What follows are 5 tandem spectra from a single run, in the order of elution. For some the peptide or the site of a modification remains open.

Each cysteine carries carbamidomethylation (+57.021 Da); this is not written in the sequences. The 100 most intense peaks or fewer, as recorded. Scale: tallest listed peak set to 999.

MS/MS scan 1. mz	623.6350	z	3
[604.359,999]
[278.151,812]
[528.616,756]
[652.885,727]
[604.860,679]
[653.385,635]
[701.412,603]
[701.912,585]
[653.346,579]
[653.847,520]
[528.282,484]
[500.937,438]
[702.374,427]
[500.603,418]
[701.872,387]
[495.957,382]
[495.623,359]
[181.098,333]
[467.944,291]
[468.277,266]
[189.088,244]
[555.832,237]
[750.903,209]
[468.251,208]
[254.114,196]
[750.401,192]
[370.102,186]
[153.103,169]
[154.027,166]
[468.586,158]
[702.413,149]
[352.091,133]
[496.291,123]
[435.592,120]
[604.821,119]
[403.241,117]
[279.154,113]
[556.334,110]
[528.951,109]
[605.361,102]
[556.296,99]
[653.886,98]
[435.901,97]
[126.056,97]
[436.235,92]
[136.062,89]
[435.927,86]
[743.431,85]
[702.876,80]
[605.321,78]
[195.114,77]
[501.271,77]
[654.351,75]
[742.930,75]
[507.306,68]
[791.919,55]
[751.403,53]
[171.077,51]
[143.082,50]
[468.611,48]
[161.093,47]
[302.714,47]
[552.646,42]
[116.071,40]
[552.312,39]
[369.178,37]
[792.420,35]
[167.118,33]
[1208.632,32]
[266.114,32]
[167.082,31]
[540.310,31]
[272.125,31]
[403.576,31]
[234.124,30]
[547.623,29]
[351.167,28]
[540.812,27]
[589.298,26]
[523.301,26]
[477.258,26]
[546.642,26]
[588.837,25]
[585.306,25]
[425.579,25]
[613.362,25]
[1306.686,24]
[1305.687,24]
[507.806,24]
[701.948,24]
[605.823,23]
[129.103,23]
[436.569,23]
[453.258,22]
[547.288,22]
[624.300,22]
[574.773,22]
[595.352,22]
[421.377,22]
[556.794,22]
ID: STT[Phospho]PPPPPPRPPS[Phospho]RPK (98%)
Calculated monoisotopic mass: 1867.8747 Da
Precursor error: +4.5 ppm
Peak annotations:
129.103,y(1)-H2O
161.093,a(2)
171.077,b(2)-H2O
189.088,b(2)
272.125,b(3)-H3PO4
352.091,b(3)-H2O
369.178,b(4)-H3PO4
370.102,b(3)
500.603,y(13)(3+)
500.937,y(13)(3+) M+1
501.271,y(13)(3+) M+2
507.306,y(9)-H3PO4(2+)
507.806,y(9)-H3PO4(2+) M+1
547.288,y(9)-H2O(2+)
555.832,y(10)-H3PO4(2+)
556.296,y(9)(2+)
556.334,y(10)-H3PO4(2+) M+1
556.794,y(9)(2+) M+1
604.359,y(11)-H3PO4(2+)
604.821,y(10)(2+)
604.860,y(11)-H3PO4(2+) M+1
605.321,y(10)(2+) M+1
605.361,y(11)-H3PO4(2+) M+2
605.823,y(10)(2+) M+2
652.885,y(12)-H3PO4(2+)
653.346,y(11)(2+)
653.385,y(12)-H3PO4(2+) M+1
653.847,y(11)(2+) M+1
653.886,y(12)-H3PO4(2+) M+2
654.351,y(11)(2+) M+2
701.412,y(13)-H3PO4(2+)
701.872,y(12)(2+)
701.912,y(13)-H3PO4(2+) M+1
702.374,y(12)(2+) M+1
702.413,y(13)-H3PO4(2+) M+2
702.876,y(12)(2+) M+2
750.401,y(13)(2+)
750.903,y(13)(2+) M+1
751.403,y(13)(2+) M+2
791.919,y(14)-H3PO4(2+)
792.420,y(14)-H3PO4(2+) M+1
1208.632,y(10)
1305.687,y(11)
1306.686,y(11) M+1

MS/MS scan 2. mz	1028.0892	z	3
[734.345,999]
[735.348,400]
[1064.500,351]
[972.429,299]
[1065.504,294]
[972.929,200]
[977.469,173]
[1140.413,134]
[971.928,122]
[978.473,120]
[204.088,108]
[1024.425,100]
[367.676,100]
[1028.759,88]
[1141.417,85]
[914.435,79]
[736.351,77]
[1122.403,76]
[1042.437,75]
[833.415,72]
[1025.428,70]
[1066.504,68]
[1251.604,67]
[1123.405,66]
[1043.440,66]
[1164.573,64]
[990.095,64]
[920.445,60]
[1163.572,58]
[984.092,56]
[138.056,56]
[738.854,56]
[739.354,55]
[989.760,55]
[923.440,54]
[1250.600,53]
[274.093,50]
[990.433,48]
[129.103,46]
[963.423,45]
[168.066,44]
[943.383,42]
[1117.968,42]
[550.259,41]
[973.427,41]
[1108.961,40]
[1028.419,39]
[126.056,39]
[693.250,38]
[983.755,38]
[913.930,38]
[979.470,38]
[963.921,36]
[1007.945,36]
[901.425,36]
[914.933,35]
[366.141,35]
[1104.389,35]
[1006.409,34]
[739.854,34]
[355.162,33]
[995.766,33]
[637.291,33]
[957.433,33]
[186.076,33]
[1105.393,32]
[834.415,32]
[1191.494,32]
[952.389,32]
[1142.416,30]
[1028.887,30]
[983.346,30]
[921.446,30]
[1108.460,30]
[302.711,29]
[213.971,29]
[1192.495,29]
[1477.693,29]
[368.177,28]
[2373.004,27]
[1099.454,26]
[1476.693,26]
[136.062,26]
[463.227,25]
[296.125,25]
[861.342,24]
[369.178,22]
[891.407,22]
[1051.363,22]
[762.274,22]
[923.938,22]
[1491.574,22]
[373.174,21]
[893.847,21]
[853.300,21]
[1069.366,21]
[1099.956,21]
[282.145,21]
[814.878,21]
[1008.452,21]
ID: EDKS[Phospho]PSEESAPTTS[Phospho]PESVSGSVPSSGSSGR (85%) / EDKSPS[Phospho]EESAPTTS[Phospho]PESVSGSVPSSGSSGR (10%)
Same sequence; the site is what is uncertain.
Calculated monoisotopic mass: 3081.2337 Da
Precursor error: +3.9 ppm
Peak annotations, taking the likeliest candidate:
355.162,b(3)-H2O
367.676,y(8)(2+)
368.177,y(8)(2+) M+1
373.174,b(3)
463.227,y(5)
550.259,y(6)
637.291,y(7)
693.250,internal PTTS[Phospho]PE
734.345,y(8)
735.348,y(8) M+1
736.351,y(8) M+2
738.854,y(16)(2+)
739.354,y(16)(2+) M+1
739.854,y(16)(2+) M+2
833.415,y(9)
834.415,y(9) M+1
853.300,b(7)
920.445,y(10)
921.446,y(10) M+1
971.928,y(20)(2+)
977.469,y(11)
978.473,y(11) M+1
979.470,y(11) M+2
1042.437,b(10)-H3PO4
1043.440,b(10)-H3PO4 M+1
1051.363,b(9)-H2O
1064.500,y(12)
1065.504,y(12) M+1
1066.504,y(12) M+2
1069.366,b(9)
1122.403,b(10)-H2O
1123.405,b(10)-H2O M+1
1140.413,b(10)
1141.417,b(10) M+1
1142.416,b(10) M+2
1163.572,y(13)
1164.573,y(13) M+1
1250.600,y(14)
1251.604,y(14) M+1
1476.693,y(16)
1477.693,y(16) M+1

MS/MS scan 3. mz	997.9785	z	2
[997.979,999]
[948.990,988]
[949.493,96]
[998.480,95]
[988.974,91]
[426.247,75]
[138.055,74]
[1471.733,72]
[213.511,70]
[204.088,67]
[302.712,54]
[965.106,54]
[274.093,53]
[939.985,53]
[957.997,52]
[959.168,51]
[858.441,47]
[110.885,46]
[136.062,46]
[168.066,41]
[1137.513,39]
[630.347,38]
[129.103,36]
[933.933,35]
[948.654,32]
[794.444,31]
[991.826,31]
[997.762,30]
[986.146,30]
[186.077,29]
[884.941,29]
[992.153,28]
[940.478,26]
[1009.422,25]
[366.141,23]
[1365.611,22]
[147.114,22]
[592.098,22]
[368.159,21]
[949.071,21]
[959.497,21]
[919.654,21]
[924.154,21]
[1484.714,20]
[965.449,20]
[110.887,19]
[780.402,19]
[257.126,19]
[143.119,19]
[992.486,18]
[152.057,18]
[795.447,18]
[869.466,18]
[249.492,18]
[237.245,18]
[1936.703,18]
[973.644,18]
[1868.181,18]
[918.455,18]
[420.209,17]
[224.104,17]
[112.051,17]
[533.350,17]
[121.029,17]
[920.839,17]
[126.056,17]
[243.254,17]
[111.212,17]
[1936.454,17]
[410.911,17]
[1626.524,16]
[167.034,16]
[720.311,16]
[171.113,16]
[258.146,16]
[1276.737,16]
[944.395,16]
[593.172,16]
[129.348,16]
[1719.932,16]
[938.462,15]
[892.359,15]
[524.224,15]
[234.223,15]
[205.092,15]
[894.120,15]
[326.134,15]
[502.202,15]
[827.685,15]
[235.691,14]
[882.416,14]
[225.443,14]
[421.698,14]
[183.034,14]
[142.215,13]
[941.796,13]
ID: S[Phospho]RLSPAGEMKPMPLSEGK (70%) / SRLS[Phospho]PAGEMKPMPLSEGK (20%)
Same sequence; the site is what is uncertain.
Peak annotations, taking the likeliest candidate:
129.103,y(1)-H2O
147.114,y(1)
420.209,y(4)
426.247,b(4)-H3PO4
524.224,b(4)
630.347,y(6)
780.402,b(8)-H3PO4
858.441,y(8)
948.990,parent-H3PO4(2+)
949.493,parent-H3PO4(2+) M+1
988.974,parent-H2O(2+)
997.979,parent(2+)
998.480,parent(2+) M+1
1009.422,b(9)
1137.513,b(10)
1365.611,b(12)
1471.733,y(14)

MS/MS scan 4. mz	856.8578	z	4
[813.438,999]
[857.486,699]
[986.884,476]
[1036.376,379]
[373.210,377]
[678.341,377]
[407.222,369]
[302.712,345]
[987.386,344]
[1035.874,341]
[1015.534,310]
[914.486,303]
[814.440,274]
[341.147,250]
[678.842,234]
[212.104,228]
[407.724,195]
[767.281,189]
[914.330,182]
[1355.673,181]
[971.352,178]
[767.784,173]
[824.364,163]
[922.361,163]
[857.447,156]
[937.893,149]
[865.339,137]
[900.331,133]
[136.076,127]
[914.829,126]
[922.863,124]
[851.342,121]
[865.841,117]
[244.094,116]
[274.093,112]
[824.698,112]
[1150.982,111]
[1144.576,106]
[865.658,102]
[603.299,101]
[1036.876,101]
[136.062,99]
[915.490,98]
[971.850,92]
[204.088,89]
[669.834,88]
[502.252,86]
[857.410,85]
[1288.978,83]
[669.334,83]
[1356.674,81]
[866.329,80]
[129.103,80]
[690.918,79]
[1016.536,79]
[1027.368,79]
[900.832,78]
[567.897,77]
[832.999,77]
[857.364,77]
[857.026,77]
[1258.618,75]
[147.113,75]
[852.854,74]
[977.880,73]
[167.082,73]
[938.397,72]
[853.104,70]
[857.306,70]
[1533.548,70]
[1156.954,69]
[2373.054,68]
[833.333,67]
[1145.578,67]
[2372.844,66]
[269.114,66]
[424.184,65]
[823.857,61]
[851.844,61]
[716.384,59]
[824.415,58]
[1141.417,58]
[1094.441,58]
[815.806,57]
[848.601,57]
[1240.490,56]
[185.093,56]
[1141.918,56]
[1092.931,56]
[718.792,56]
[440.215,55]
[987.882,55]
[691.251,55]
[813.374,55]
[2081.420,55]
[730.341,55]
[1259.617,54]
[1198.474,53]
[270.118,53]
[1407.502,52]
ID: T[Phospho]EDERVTNHEDGS[Phospho]PVNEPNETTPLTEPEK (55%) / TEDERVT[Phospho]NHEDGS[Phospho]PVNEPNETTPLTEPEK (30%)
Same sequence; the site is what is uncertain.
Peak annotations, taking the likeliest candidate:
129.103,y(1)-H2O
147.113,y(1)
341.147,internal NEP
373.210,y(3)
407.222,y(7)(2+)
407.724,y(7)(2+) M+1
440.215,internal PVNE
502.252,y(4)
603.299,y(5)
669.334,y(12)-H2O(2+)
669.834,y(12)-H2O(2+) M+1
678.341,y(12)(2+)
678.842,y(12)(2+) M+1
716.384,y(6)
813.374,b(7)-H3PO4
813.438,y(7)
814.440,y(7) M+1
914.486,y(8)
915.490,y(8) M+1
1015.534,y(9)
1016.536,y(9) M+1
1144.576,y(10)
1145.578,y(10) M+1
1258.618,y(11)
1259.617,y(11) M+1
1355.673,y(12)
1356.674,y(12) M+1

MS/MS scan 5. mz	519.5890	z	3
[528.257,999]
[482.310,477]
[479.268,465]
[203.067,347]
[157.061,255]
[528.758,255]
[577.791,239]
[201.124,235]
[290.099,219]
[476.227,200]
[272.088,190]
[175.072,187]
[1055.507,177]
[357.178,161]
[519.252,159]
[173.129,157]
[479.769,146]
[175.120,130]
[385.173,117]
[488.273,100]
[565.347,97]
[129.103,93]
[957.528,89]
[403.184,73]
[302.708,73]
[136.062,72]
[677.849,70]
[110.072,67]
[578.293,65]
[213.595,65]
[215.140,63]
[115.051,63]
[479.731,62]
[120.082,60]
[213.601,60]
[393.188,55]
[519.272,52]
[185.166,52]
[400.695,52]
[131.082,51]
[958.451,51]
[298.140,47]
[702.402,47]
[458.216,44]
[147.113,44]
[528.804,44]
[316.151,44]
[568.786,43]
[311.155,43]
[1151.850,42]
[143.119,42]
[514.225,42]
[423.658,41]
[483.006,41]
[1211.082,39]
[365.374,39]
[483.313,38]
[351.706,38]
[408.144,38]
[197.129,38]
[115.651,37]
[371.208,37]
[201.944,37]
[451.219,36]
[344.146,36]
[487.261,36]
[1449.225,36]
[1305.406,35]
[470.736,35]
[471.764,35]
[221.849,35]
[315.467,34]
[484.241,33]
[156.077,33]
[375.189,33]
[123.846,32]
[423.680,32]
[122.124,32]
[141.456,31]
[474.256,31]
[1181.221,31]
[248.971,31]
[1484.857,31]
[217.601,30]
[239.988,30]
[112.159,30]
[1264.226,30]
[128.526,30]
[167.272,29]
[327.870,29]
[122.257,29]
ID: SDSLVPGTHT[Phospho]PPIR (99%)
Calculated monoisotopic mass: 1555.7396 Da
Precursor error: +3.6 ppm
Peak annotations:
110.072,imm H
173.129,internal SL-CO
175.072,a(2)
175.120,y(1)
197.129,internal VP
201.124,internal SL
203.067,b(2)
272.088,b(3)-H2O
290.099,b(3)
298.140,internal DSL-H2O
316.151,internal DSL
351.706,y(6)-H3PO4(2+)
375.189,a(4)
385.173,b(4)-H2O
393.188,internal PGTH
400.695,y(6)(2+)
403.184,b(4)
451.219,y(7)(2+)
479.268,y(9)-H3PO4(2+)
479.731,y(8)(2+)
479.769,y(9)-H3PO4(2+) M+1
482.310,y(4)
483.313,y(4) M+1
484.241,b(5)-H2O
528.257,y(9)(2+)
528.758,y(9)(2+) M+1
528.804,y(10)-H3PO4(2+)
565.347,y(5)-H3PO4
568.786,y(10)-H2O(2+)
577.791,y(10)(2+)
578.293,y(10)(2+) M+1
677.849,y(12)(2+)
702.402,y(6)-H3PO4
957.528,y(9)-H3PO4
958.451,y(8)
1055.507,y(9)

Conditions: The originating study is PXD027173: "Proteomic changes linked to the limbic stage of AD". The biological source of the sample is Homo sapiens. Postmortem brain regions affected in the limbic stage of Alzheimer's disease (Braak III-IV) were compared with control brains by global proteomics, acetylation stoichiometry and phosphoproteomics. The regions are total hippocampus, CA1, entorhinal cortex and perirhinal cortex. Only 7 runs are deposited here, all from Alzheimer's disease tissue, mostly phosphoproteome runs. The sample was digested using trypsin. Data were collected with HCD fragmentation on Q Exactive HF.